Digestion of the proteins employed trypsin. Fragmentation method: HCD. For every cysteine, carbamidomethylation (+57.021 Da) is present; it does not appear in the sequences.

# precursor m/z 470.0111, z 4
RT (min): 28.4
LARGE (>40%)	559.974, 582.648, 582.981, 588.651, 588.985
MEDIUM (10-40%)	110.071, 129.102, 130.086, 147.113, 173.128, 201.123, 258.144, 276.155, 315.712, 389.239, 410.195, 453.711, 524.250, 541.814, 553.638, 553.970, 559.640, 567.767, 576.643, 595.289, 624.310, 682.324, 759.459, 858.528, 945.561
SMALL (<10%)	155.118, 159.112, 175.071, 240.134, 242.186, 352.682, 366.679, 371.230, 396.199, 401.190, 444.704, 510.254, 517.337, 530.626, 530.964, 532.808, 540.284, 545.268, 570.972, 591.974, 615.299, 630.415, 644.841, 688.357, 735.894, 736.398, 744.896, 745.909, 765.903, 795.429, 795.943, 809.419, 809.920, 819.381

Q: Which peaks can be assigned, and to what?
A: [(147.113, "y1"), (276.155, "y2"), (389.239, "y3"), (517.337, "y4"), (630.415, "y5"), (315.712, "y5++"), (759.459, "y6"), (858.528, "y7"), (945.561, "y8"), (541.814, "y9++"), (745.909, "y12++"), (530.626, "y13+++"), (559.640, "y14+++"), (588.651, "y15+++"), (201.123, "b2"), (510.254, "b9++"), (624.310, "b11++"), (744.896, "b13++"), (129.102, "y1-H2O"), (130.086, "y1-NH3"), (258.144, "y2-H2O"), (371.230, "y3-H2O"), (532.808, "y9-H2O++"), (615.299, "b11-H2O++"), (735.894, "b13-H2O++"), (173.128, "a2"), (175.071, "internal SS"), (242.186, "internal IK"), (110.071, "imm(H)"), (530.964, "y13+++ iso1"), (559.974, "y14+++ iso1"), (588.985, "y15+++ iso1"), (736.398, "b13-H2O++ iso1")]

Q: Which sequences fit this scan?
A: LSSVDRHHSVEIKIEK
Confidence in the match: confident

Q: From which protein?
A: Scaffold attachment factor B2 (SAFB2, Q14151), residues 505 to 520.

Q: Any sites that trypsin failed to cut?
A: The sequence shows 2: after R6 and K13.

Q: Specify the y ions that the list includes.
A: y1, y2, y3, y4, y5, y6, y7, y8, y9, y12, y13, y14 and y15.